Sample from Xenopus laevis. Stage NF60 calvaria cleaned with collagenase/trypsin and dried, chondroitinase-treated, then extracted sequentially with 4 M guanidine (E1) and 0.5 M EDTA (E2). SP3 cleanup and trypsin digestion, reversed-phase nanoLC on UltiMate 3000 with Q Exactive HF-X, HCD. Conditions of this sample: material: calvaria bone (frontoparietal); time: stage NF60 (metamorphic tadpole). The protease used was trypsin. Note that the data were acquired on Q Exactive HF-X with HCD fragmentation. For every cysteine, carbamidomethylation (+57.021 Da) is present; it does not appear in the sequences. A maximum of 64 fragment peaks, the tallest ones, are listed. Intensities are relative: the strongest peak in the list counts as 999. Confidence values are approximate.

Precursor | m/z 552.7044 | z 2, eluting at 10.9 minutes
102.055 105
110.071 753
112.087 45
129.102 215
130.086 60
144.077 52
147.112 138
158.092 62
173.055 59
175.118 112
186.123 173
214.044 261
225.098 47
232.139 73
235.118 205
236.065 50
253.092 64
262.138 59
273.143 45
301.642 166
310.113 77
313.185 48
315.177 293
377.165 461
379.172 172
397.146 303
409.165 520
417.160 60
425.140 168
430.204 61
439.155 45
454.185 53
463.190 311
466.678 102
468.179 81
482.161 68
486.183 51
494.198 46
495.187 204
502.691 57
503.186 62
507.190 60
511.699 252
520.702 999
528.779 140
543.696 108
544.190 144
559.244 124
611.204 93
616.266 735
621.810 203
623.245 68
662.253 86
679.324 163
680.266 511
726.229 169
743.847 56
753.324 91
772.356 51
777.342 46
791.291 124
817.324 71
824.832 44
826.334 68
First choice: DGDHGEDM[Oxidation]GR
Estimated probability: 99%
Modifications: oxidation on M8 | Error: +0.4 ppm | Share of listed intensity explained: 70% | Order taken from the database: none
Fragment assignments: 175.12 -> y1; 232.14 -> y2; 379.17 -> y3; 494.20 -> y4; 623.25 -> y5; 680.27 -> y6; 817.32 -> y7; 409.17 -> y7^2; 466.68 -> y8^2; 495.19 -> y9^2; 173.06 -> b2; 425.14 -> b4; 482.16 -> b5; 611.20 -> b6; 726.23 -> b7; 158.09 -> y1-17; 315.18 -> y3-64; 430.20 -> y4-64; 559.24 -> y5-64; 616.27 -> y6-64; 662.25 -> y6-18; 753.32 -> y7-64; 377.17 -> y7-64^2; 463.19 -> y9-64^2; 486.18 -> y9-18^2; 397.15 -> a4; 520.70 -> precursor-64^2; 543.70 -> precursor-18^2; 544.19 -> precursor-17^2; 310.11 -> int(GDH); 439.16 -> int(DHGE); 102.06 -> imm. E; 110.07 -> imm. H; 112.09 -> imm. R-17